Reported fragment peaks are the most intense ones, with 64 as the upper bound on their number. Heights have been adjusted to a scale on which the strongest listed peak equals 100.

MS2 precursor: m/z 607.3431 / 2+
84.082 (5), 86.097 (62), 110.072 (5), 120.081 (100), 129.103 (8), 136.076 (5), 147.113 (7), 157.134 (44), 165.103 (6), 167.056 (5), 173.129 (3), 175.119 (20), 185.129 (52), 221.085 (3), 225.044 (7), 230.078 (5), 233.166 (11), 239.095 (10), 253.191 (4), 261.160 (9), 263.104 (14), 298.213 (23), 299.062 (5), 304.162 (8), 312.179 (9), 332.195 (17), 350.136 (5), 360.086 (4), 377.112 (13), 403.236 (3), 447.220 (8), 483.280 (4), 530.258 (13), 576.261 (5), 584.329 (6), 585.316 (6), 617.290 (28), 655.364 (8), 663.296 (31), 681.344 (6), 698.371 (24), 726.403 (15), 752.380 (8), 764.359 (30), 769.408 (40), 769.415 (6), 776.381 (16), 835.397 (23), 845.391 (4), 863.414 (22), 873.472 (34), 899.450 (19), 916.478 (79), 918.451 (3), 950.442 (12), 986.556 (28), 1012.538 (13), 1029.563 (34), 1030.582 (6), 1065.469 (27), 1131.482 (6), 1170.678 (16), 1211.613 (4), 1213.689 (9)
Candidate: AIIFANTK(+43.01)HR, 90%
Chemical formula: C54H88N18O14
Precursor error: -0.9 ppm
Explained intensity: 54%
Bonds covered: 8 of 9
From protein: ATP-dependent RNA helicase RhlB (rhlB, A0AB37VP67)
Organism: Enterobacter cloacae
Stretches of unproven order: A1-I2
What each peak is: Imm-F at 120.08, y7 at 916.48, Imm-L/I at 86.10, b2 at 185.13, a2 at 157.13, y6 at 769.41, y8 at 1029.56, y5 at 698.37, b3 at 298.21, y1 at 175.12, y7-NH3 at 899.45, y8-NH3 at 1012.54, internal IF-CO at 233.17, p at 1213.69, y2 at 312.18, internal IF at 261.16, y6-NH3 at 752.38, y5-NH3 at 681.34, y4 at 584.33, Imm-H at 110.07, y3 at 483.28

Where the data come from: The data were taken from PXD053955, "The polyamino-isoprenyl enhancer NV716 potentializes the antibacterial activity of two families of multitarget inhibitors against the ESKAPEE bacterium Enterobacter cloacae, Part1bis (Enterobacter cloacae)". Source organism: Enterobacter cloacae. The digesting enzyme was trypsin. These spectra were measured on Q Exactive Plus. Where isotope peaks gave a fragment's charge, it was converted to its singly charged m/z.